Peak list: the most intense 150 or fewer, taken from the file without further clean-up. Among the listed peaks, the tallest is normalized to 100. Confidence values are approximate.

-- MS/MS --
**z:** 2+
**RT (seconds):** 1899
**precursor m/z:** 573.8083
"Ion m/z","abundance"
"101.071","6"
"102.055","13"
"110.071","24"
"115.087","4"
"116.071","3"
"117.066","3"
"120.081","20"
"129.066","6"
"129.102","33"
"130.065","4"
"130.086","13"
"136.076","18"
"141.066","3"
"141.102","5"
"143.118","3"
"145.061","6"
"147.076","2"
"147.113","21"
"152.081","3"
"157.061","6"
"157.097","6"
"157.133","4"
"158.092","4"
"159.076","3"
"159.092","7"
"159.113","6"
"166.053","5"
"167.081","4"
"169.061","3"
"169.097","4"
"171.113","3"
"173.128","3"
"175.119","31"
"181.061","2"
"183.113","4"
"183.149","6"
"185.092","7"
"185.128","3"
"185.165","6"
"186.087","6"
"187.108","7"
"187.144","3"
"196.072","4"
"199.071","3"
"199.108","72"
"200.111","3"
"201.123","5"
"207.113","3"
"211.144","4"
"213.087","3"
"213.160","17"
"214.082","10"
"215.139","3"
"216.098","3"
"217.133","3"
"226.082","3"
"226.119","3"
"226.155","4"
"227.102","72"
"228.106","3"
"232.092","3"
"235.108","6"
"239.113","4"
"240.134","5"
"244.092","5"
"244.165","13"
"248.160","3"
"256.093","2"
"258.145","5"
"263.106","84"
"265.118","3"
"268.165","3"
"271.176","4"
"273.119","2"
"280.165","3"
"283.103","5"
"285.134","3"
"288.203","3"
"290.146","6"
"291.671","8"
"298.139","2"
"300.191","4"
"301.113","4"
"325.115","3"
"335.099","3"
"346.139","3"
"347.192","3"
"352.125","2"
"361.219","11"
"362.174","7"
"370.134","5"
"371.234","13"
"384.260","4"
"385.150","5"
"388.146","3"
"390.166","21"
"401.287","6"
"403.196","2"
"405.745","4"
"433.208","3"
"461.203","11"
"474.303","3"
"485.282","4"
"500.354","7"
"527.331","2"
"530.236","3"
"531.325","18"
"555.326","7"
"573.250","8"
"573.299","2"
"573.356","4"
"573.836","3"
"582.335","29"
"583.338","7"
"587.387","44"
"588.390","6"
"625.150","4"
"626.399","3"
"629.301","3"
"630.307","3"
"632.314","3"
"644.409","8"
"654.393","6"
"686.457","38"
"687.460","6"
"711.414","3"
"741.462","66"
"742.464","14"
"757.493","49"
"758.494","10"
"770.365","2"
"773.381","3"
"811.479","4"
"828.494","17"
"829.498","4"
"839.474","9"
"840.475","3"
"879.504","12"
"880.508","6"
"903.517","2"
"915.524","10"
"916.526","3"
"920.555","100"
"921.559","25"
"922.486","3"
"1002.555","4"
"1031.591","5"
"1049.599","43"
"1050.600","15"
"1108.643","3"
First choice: GSSSSPLGISVR - almost certain, 99%
Formula: C47H83N15O18
Calculated monoisotopic mass: 1145.6041 Da
Mass error: -1.7 ppm
Share of listed intensity explained: 16%
What each peak is: 117.066: a2+, 145.061: b2+, 158.092: y1-NH3+, 175.119: y1+, 214.082: b3-H2O+, 232.092: b3+, 301.113: b4-H2O+, 361.219: y3+, 371.234: y7++, 388.146: b5-H2O+, 405.745: y8-H2O++, 474.303: y4+, 531.325: y5+, 626.399: y6-H2O+, 644.409: y6+, 741.462: y7+, 742.464: y7+ isotope, 828.494: y8+, 829.498: y8+ isotope, 915.524: y9+, 916.526: y9+ isotope, 1002.555: y10+

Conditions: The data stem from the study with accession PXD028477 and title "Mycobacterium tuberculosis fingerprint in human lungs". Species listed for the study: Homo sapiens and Mycobacterium tuberculosis H37Rv. Conditions of this sample: material: exhaled breath condensate; extract: total protein, trypsin digest. The sample was digested using trypsin. Mass spectrometer: Q Exactive HF-X.